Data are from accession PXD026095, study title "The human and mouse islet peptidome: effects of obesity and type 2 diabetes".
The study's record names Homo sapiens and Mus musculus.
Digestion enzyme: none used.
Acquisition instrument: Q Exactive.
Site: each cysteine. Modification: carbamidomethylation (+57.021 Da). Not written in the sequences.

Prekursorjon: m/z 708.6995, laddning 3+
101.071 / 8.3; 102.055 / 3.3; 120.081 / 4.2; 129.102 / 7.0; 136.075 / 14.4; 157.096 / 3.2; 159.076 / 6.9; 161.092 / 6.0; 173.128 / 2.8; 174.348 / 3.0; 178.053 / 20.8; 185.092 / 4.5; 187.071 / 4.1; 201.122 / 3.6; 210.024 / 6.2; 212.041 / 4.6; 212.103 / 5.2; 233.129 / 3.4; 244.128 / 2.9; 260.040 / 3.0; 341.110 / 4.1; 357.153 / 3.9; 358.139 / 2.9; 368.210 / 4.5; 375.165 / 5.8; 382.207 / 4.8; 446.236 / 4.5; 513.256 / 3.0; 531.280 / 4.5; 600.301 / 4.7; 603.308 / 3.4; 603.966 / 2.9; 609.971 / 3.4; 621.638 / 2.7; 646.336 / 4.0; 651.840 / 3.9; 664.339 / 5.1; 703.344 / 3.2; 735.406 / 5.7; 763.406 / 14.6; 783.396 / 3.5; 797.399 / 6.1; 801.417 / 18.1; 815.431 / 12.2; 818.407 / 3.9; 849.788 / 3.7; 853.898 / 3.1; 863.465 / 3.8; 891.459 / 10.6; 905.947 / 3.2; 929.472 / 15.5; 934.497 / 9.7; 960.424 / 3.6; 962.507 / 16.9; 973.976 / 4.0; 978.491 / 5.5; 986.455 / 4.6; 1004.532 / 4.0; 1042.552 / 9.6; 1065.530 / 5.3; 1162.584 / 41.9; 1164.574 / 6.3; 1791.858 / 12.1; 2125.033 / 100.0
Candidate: YRSLGSVQAPSYGARPVSSAA, 90%
Modifications: none
Formula: C92H146N28O30
Theoretical neutral mass: 2123.0760 Da
Mass error: +0.3 ppm
Explained intensity: 34%
Protein's organism: Homo sapiens
Order not shown by the fragments: Y1-S6, G13-R15, P16-S19
Fragment annotation: Imm-Q = 101.071; Imm-Y = 136.075; y2 = 161.092; int(GSV) = 244.128; b7++ = 382.207; b8++ = 446.236; y6 = 531.280; b6-H2O = 646.336; b6 = 664.339; b7 = 763.406; b15++ = 797.399; y9 = 815.431; a8 = 863.465; b8 = 891.459; b9 = 962.507; b19-NH3++ = 973.976; y10 = 978.491; y11 = 1065.530; y12 = 1162.584